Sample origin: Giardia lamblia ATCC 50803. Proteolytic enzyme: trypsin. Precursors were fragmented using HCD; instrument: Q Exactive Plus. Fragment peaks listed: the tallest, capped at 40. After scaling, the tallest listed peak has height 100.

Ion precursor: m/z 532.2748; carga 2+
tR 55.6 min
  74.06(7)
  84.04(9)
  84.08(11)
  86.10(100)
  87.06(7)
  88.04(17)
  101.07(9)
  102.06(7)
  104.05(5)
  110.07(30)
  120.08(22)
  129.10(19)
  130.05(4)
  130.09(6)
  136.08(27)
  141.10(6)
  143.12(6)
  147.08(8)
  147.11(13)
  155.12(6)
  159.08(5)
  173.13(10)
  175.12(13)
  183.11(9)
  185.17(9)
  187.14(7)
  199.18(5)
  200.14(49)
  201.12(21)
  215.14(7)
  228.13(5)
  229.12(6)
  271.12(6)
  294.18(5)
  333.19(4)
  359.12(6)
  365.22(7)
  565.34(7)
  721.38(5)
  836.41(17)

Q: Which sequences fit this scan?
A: NIDDQIAFK [0.99]

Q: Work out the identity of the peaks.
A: 84.04 -> Imm-Q-NH3; 84.08 -> Imm-K-NH3; 86.10 -> Imm-L/I; 87.06 -> a(1); 88.04 -> Imm-D; 101.07 -> Imm-Q; 120.08 -> Imm-F; 129.10 -> y(1)-H2O; 130.09 -> y(1)-NH3; 147.11 -> y(1); 200.14 -> a(2); 201.12 -> internal ID-CO; 228.13 -> b(2); 229.12 -> internal ID; 294.18 -> y(2); 359.12 -> internal DDQ; 365.22 -> y(3); 721.38 -> y(6); 836.41 -> y(7)

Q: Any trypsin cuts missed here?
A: Count: 0.

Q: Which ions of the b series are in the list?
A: b2.

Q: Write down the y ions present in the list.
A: y1, y2, y3, y6 and y7.